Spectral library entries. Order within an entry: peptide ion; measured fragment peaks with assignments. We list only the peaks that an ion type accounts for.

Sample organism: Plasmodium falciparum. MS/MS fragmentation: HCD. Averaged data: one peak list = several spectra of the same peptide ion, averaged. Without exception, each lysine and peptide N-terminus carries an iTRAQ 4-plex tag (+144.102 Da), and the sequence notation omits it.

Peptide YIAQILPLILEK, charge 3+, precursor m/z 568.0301
101.07[0.046] Imm-Q
102.06[0.041] Imm-E
136.08[0.104] Imm-Y
145.11[0.094] whole tag
183.15[0.305] int. LP-CO
199.18[0.067] int. IL-CO
211.14[0.343] int. LP
227.18[0.050] int. IL
242.15[0.062] int. QI
291.22[0.591] y1
308.17[0.102] b1
324.23[0.138] int. ILP
402.25[0.135] y2-H2O
420.26[0.323] y2
428.79[0.064] y6(2+)
492.30[0.311] b3
533.34[0.485] y3
592.36[0.115] a4
620.35[1.000] b4
646.43[0.330] y4
705.44[0.036] a5
733.44[0.528] b5
759.51[0.114] y5
846.52[0.146] b6
856.57[0.461] y6
Assignment confidence: 0.99

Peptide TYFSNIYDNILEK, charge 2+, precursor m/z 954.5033
136.08[0.381] Imm-Y
145.11[0.355] whole tag
202.08[0.046] int. SN
218.16[0.219] a1
230.08[0.044] int. DN
235.11[0.032] int. FS
246.16[0.240] b1
291.22[1.000] y1
315.17[0.037] int. SNI
381.23[0.068] a2
393.14[0.045] int. YDN
402.25[0.358] y2-H2O
409.22[0.232] b2
420.26[0.475] y2
528.29[0.392] a3
533.34[0.759] y3
556.29[0.339] b3
615.33[0.061] a4
625.31[0.266] b4-H2O
643.32[0.159] b4
646.43[0.179] y4
729.37[0.057] a5
739.35[0.186] b5-H2O
743.45[0.041] y5-NH3
757.36[0.483] b5
760.47[0.346] y5
842.45[0.071] a6
870.45[0.279] b6
875.50[0.169] y6
946.00[0.094] p-NH3(2+)
1033.52[0.042] b7
1038.56[0.229] y7
Assignment confidence: 0.99

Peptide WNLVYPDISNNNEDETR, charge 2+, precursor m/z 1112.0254
136.07[0.229] Imm-Y
145.11[0.479] whole tag
158.09[0.054] y1-NH3
175.12[0.240] y1
184.07[0.076] int. SN-H2O
200.13[0.073] int. NL-CO
201.12[0.060] int. IS
202.08[0.068] int. SN
213.08[0.075] int. PD
216.09[0.068] int. NE-CO
226.08[0.057] int. NE-H2O
228.13[0.083] int. NL
229.09[0.179] int. NN
244.09[0.057] int. NE
276.16[0.258] y2
303.19[0.039] a1
331.18[0.273] b1
343.13[0.047] int. NNN
387.19[0.049] y3-H2O
405.20[0.280] y3
417.23[0.038] a2
445.22[0.760] b2
520.23[0.100] y4
530.31[0.504] a3
558.31[1.000] b3
629.38[0.113] a4
657.37[0.300] b4
763.31[0.037] y6
820.44[0.037] b5
860.33[0.038] y7-NH3
1078.43[0.060] y9
1191.51[0.289] y10
1306.54[0.042] y11
1386.56[0.047] y12-NH3
1403.59[0.253] y12
1566.65[0.121] y13
1665.72[0.043] y14
Assignment confidence: 0.99

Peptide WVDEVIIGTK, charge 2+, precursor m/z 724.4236
145.11[0.405] whole tag
291.22[0.813] y1
331.19[0.205] b1
344.15[0.095] int. VDE
392.26[0.281] y2
431.27[0.087] y3-H2O
449.28[1.000] y3
544.36[0.067] y4-H2O
545.28[0.682] b3
562.37[0.674] y4
646.33[0.062] a4
674.33[0.471] b4
675.45[0.407] y5
715.42[0.066] p-H2O(2+)
745.40[0.056] a5
773.40[0.317] b5
774.52[0.131] y6
886.48[0.155] b6
903.56[0.158] y7
1018.59[0.115] y8
1117.66[0.064] y9
Assignment confidence: 0.99

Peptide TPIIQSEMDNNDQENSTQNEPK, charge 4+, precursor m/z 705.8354
101.07[0.155] Imm-Q
102.06[0.153] Imm-E
104.05[0.102] Imm-M
145.11[0.196] whole tag
183.15[0.060] int. PI-CO
184.07[0.110] int. NS-H2O
198.09[0.091] int. QS-H2O
199.07[0.086] int. SE-H2O
202.08[0.090] int. NS
211.15[0.051] int. PI
216.10[0.113] int. QS
217.08[0.093] int. SE
229.09[0.191] int. NN
230.08[0.164] int. DN
242.15[0.053] int. IQ
244.09[0.134] int. DQ
246.16[0.127] b1
291.22[0.679] y1
344.12[0.058] int. DNN
388.27[1.000] y2
428.30[0.080] a3
456.30[0.538] b3
499.30[0.144] y3-H2O
569.38[0.316] b4
631.36[0.129] y4
697.44[0.161] b5
742.39[0.071] y5-NH3
759.42[0.060] y5
766.46[0.067] b6-H2O
860.47[0.050] y6
913.52[0.076] b7
Assignment confidence: 0.99

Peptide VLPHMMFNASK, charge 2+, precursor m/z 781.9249
110.07[0.349] Imm-H
145.11[0.396] whole tag
207.12[0.125] int. PH-CO
216.18[0.225] a1
235.12[0.551] int. PH
244.18[0.492] b1
269.11[0.107] int. HM
291.22[0.451] y1
348.20[0.068] int. LPH
357.26[0.350] b2
366.16[0.131] int. PHM
378.25[0.317] y2
449.29[0.182] y3
497.20[0.094] int. PHMM
555.27[0.361] y8(2+)
563.33[0.305] y4
563.38[0.080] a4
591.37[0.208] b4
603.80[0.400] y9(2+)
644.27[0.073] int. PHMMF
660.34[0.098] y10(2+)
694.42[0.060] a5
710.40[0.392] y5
722.42[0.114] b5
758.31[0.061] int. PHMMFN
773.41[0.096] p-NH3(2+)
841.44[0.543] y6
853.46[0.053] b6
972.48[0.600] y7
1109.54[0.272] y8
1188.57[0.062] y9-H2O
1189.57[0.096] y9-NH3
1206.59[1.000] y9
1319.68[0.133] y10
Assignment confidence: 0.99